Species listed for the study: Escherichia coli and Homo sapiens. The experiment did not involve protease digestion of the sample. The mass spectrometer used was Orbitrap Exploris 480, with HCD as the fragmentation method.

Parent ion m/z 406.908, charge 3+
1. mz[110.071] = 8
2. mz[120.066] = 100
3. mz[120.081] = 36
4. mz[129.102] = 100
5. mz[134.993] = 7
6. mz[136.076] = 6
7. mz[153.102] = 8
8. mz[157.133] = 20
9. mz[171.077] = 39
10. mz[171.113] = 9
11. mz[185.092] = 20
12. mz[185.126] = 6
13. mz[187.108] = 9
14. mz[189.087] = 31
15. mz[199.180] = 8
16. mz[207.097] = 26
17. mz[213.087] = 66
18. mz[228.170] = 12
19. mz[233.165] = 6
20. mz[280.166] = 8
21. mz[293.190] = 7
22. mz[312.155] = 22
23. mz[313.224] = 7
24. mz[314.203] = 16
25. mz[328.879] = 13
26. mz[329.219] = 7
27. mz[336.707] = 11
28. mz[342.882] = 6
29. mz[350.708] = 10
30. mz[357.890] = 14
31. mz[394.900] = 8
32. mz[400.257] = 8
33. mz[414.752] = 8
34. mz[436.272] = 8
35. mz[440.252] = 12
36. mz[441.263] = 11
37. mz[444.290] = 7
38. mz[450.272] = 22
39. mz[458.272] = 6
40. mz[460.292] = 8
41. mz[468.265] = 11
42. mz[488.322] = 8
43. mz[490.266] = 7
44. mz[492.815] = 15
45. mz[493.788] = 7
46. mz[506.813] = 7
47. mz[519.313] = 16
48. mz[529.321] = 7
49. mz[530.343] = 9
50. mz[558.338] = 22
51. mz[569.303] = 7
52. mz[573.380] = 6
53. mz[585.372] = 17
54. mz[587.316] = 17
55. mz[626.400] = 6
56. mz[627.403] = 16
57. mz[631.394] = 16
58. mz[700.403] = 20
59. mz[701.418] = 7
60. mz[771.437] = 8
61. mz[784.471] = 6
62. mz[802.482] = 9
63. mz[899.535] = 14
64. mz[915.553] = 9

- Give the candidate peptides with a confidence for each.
  PDVKFIKAIST
Chance of being right: 99%

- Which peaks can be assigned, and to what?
  y1 (120.066), immonium F (120.081), internal-AI-28 (157.133), a2 (185.092), internal-AI (185.126), y2-18 (189.087), y2 (207.097), b2 (213.087), internal-VK (228.170), b3 (312.155), internal-IKA (313.224), b6^2+ (350.708), internal-KAIS (400.257), b7^2+ (414.752), b4 (440.252), b8-18^2+ (441.263), b8^2+ (450.272), internal-FIKA (460.292), internal-VKFI (488.322), internal-DVKF (490.266), b9^2+ (506.813), y5 (519.313), b5-18 (569.303), b5 (587.316), b6 (700.403), b8 (899.535)

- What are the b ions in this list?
  b2, b3, b4, b5, b6, b7, b8 and b9.